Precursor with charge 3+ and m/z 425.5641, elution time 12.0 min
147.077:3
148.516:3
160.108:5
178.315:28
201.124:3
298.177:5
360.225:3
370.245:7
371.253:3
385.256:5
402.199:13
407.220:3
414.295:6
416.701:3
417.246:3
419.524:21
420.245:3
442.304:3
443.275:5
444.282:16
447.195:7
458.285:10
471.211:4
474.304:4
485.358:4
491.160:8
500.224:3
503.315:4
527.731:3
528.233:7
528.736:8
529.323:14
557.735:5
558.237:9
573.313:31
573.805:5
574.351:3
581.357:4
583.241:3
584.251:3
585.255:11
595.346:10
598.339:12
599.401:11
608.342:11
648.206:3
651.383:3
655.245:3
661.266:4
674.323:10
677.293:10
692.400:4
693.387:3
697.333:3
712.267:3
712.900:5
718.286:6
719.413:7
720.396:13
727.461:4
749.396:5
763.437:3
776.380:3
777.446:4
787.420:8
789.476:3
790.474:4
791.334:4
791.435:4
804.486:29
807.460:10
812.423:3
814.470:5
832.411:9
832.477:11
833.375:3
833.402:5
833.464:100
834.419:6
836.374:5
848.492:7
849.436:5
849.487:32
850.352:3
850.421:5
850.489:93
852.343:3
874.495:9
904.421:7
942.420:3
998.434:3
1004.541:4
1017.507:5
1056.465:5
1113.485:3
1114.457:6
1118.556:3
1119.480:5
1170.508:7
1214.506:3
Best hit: TGPEM(ox)QNILKK [0.90]
Modifications: oxidation on M5
Theoretical neutral mass: 1273.6700 Da
Intensity explained: 8%
Bonds covered: 6 of 10
Protein match: Multiple inositol polyphosphate phosphatase 1 (MINPP1, Q9UNW1)
Position in protein: 254-264
Taxon: Homo sapiens
Precursor neutral mass: 1273.670 Da
Stretches of unproven order: T1-E4
Peak assignments:
m/z 485.36: z4+
m/z 599.40: z5+
m/z 727.46: z6+
m/z 874.50: z7+
m/z 402.20: c4+
m/z 677.29: c6+
m/z 791.33: c7+
m/z 904.42: c8+
m/z 1017.51: c9+
m/z 1004.54: z8+H+

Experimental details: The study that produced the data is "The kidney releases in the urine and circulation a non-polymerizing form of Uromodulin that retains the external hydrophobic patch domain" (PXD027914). Derived from Homo sapiens. The proteins were cleaved with trypsin. Fragmented using EThcD.